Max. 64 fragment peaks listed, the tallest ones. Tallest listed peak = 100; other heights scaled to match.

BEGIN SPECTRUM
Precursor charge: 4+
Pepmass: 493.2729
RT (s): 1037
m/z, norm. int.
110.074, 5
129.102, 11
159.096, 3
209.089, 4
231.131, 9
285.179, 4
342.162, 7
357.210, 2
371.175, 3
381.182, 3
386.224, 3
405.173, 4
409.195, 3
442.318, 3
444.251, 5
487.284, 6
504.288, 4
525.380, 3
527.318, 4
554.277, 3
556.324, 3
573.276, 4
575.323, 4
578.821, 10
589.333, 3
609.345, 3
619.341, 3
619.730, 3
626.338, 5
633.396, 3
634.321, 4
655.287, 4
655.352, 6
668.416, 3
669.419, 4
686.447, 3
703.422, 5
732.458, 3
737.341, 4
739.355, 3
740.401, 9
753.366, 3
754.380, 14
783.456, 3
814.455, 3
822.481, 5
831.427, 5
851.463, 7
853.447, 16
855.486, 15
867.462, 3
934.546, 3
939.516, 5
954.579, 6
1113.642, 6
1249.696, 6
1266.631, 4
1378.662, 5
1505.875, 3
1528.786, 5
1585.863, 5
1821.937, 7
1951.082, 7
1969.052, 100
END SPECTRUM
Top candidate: IKSLDEQCVVGKISKHW
Assignment confidence: strong
Lower-ranked matches: none
Modifications: none; Precursor error: +8.6 ppm; Share of listed intensity explained: 18%; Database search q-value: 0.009; From protein: Phospholipid scramblase 1 (PLSCR1, O15162); Position in protein: 247-263; Neutral mass: 1969.062 Da; Order not fixed by the main ion series: I1-L4, D5-Q7, G11-K15
Fragment assignments: 342.16 is y2, 855.49 is y7, 954.58 is y8, 527.32 is y9++, 578.82 is y10++, 386.22 is y10+++, 1528.79 is y13, 442.32 is b4, 814.46 is b7, 589.33 is b16+++, 1266.63 is y11-H2O, 634.32 is y11-NH3++, 110.07 is imm H, 159.10 is imm W

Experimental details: The sample was prepared from Homo sapiens. The peptides went into the measurement without being digested by a protease. Analysis was carried out on TripleTOF 5600.